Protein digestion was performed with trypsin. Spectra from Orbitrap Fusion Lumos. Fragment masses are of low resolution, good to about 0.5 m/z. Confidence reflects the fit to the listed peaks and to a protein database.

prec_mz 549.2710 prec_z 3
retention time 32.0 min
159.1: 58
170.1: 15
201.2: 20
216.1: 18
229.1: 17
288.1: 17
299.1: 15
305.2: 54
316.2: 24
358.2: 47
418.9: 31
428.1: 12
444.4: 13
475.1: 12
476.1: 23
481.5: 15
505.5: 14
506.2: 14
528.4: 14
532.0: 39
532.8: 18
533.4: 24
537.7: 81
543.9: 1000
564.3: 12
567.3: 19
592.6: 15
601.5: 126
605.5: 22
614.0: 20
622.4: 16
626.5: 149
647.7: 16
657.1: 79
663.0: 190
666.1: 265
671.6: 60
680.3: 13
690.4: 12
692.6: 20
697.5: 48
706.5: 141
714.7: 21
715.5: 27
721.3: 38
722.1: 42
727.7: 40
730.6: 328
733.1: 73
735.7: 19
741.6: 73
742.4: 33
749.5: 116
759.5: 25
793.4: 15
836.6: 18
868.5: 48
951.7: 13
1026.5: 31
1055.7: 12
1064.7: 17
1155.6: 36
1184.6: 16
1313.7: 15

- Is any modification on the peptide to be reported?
  None to report.

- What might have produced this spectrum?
  WEEHLDRLFDSAK
Confidence: 99%

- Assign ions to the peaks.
    201.2 y2-NH3
  305.2 y3
  316.2 b2
  418.9 y7 2+
  476.1 y8 2+
  601.5 y10 2+
  614.0 b9 2+
  666.1 y11 2+
  671.6 b10 2+
  714.7 b11 2+
  721.3 y12-H2O 2+
  730.6 y12 2+

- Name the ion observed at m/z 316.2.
  Peak m/z 316.2 -> b2: the first 2 residues (WE), charge 1+.

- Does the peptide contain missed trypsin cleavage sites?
  1 found, after R7.

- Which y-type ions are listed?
  y3, y7, y8, y10, y11 and y12.

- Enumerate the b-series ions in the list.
  b2, b9, b10 and b11.